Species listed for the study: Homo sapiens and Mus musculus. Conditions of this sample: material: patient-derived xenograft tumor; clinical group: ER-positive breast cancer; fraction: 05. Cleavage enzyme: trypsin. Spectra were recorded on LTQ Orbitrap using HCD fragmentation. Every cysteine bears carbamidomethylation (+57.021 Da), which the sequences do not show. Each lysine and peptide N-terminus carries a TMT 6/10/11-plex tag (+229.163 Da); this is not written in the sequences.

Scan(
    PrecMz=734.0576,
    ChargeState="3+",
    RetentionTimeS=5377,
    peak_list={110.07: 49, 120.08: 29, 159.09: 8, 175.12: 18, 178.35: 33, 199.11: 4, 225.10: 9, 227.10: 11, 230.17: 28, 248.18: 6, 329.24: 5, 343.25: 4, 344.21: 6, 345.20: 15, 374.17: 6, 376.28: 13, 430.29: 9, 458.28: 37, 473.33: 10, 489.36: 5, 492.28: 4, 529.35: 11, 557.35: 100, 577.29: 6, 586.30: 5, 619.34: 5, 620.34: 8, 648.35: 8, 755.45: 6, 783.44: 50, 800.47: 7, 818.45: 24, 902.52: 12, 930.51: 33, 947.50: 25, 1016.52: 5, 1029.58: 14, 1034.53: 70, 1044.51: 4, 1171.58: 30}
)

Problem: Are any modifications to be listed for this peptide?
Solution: Nope.

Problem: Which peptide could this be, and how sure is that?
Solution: DLVPEFVHSEGLSCLIR
Posterior probability: 0.99
Lower-ranked matches: n/a

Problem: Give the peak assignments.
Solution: 175.12 (y(1)) | 648.35 (y(5)) | 818.45 (y(7)) | 947.50 (y(8)) | 1034.53 (y(9)) | 1171.58 (y(10)) | 586.30 (y(10)^2) | 345.20 (b(1)) | 458.28 (b(2)) | 557.35 (b(3)) | 783.44 (b(5)) | 930.51 (b(6)) | 1029.58 (b(7)) | 1016.52 (y(9)-H2O) | 577.29 (y(10)-H2O^2) | 430.29 (a(2)) | 529.35 (a(3)) | 755.45 (a(5)) | 902.52 (a(6)) | 199.11 (internal PE-CO) | 225.10 (internal HS) | 227.10 (internal PE) | 374.17 (internal PEF) | 110.07 (immonium H) | 120.08 (immonium F) | 230.17 (whole tag)

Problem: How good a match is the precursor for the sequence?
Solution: Since the calculated m/z is 734.0593, the error works out to -2.3 ppm.

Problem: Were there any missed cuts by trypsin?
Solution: Zero missed sites.

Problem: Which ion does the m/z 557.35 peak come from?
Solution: It is b(3) at m/z 557.35: the first 3 residues (DLV), charge 1+.